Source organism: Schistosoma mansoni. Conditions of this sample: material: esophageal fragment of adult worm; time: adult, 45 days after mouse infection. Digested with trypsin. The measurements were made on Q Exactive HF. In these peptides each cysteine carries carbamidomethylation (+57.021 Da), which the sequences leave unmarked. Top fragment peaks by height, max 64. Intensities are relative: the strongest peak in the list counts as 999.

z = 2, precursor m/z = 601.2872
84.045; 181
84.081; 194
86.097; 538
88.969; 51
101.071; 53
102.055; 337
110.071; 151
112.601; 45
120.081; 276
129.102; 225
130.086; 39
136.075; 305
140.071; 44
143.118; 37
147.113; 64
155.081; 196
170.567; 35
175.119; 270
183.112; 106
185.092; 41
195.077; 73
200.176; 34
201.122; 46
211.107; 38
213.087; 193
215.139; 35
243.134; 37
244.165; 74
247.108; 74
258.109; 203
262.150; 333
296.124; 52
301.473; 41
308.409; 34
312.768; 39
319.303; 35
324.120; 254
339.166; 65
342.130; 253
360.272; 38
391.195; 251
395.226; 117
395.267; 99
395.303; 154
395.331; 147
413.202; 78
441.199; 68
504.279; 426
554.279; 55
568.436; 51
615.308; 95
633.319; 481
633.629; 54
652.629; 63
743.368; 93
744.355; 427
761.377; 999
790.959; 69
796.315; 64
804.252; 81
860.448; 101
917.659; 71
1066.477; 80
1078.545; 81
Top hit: (-17.03)-QTEVQELESR
Est. probability: 99%
Chemical formula: C49H80N14O21
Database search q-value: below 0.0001
Observed mass: 1200.560 Da
Labelled peaks: 175.12 [y1]; 262.15 [y2]; 391.20 [y3]; 504.28 [y4]; 633.32 [y5]; 761.38 [y6]; 860.45 [y7]; 213.09 [b2]; 342.13 [b3]; 441.20 [b4]; 615.31 [y5-H2O]; 743.37 [y6-H2O]; 744.36 [y6-NH3]; 195.08 [b2-H2O]; 324.12 [b3-H2O]; 84.05 [a1]; 185.09 [a2]; 413.20 [a4]; 215.14 [internal-EL-CO]; 243.13 [internal-EL]; 258.11 [internal-QE]; 86.10 [imm(L/I)]; 101.07 [imm(Q)]; 102.06 [imm(E)]